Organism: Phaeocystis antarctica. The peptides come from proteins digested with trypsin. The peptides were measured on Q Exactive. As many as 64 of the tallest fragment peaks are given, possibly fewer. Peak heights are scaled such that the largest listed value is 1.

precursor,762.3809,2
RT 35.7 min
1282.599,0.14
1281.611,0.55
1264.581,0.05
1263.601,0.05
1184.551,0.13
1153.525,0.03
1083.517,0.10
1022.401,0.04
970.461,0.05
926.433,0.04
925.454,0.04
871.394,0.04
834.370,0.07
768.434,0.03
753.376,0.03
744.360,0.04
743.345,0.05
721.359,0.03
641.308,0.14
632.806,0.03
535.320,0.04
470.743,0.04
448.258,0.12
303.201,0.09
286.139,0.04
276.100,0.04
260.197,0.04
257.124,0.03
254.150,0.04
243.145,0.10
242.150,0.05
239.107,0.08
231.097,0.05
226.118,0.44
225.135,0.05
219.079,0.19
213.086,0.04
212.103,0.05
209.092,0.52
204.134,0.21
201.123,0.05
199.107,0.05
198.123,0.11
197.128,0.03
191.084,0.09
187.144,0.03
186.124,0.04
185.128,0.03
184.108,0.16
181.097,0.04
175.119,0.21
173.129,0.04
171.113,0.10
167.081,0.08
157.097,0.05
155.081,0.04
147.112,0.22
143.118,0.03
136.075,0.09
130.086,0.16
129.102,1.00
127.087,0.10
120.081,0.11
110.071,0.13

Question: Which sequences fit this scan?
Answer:
  NKPTGTSFQDGMLK (secure)

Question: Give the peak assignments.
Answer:
mz,ion
120.081,imm. F
129.102,y1-H2O
130.086,y1-NH3
147.112,y1
225.135,b2-H2O
226.118,b2-NH3
243.145,b2
260.197,y2
448.258,y4
632.806,y12-NH3++
641.308,y12++
753.376,precursor-H2O++
925.454,y8
1083.517,y10
1184.551,y11
1263.601,y12-H2O
1281.611,y12

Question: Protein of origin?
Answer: magnesium chelatase (PANT1444_LOCUS16355, A0A6T7T859), residues 184 to 197.

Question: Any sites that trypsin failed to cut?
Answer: Missed cleavages: none.

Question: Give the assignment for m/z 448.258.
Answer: The ion observed at m/z 448.258 is y4. It represents the last 4 residues (GMLK), charge 1+.

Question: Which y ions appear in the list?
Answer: y1, y2, y4, y8, y10, y11 and y12.